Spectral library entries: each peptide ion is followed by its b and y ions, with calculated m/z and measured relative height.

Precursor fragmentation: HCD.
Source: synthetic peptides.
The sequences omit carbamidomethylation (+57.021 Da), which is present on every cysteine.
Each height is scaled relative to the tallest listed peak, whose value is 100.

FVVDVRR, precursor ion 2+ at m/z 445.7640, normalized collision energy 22
175.119 70 y1
247.144 100 b2
273.161 17 y4(2+)
322.696 74 y5(2+)
372.230 36 y6(2+)
430.288 77 y3
461.239 39 b4
545.315 48 y4
644.384 92 y5
716.409 52 b6

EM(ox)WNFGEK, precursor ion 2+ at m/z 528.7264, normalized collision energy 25
147.113 12 y1
276.155 4 y2
277.085 11 b2
333.177 32 y3
390.687 7 y6(2+)
463.165 1 b3
464.205 11 y7(2+)
480.245 35 y4
594.288 43 y5
780.367 100 y6
927.403 2 y7

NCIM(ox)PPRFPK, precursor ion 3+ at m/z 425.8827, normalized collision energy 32
147.113 18 y1
244.166 9 y2
275.081 12 b2
322.698 8 y5(2+)
371.224 87 y6(2+)
388.165 3 b3
391.234 2 y3
444.742 84 y7(2+)
501.284 13 y8(2+)
547.335 4 y4
581.299 4 y9(2+)
644.388 35 y5
741.441 100 y6
888.476 8 y7

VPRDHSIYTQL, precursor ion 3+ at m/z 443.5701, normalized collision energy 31
132.102 59 y1
197.128 43 b2
303.161 9 b5(2+)
346.677 100 b6(2+)
403.219 46 b7(2+)
484.751 34 b8(2+)
535.275 10 b9(2+)
605.315 16 b5
692.347 36 b6
805.432 34 b7

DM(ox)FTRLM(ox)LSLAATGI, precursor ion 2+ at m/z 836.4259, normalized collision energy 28
189.123 25 y2
290.171 25 y3
520.749 23 b8(2+)
564.265 32 b9(2+)
620.807 28 b10(2+)
656.325 100 b11(2+)
691.844 35 b12(2+)
742.368 36 b13(2+)
1040.490 30 b8
1127.522 24 b9
1240.606 33 b10
1311.644 59 b11
1382.681 51 b12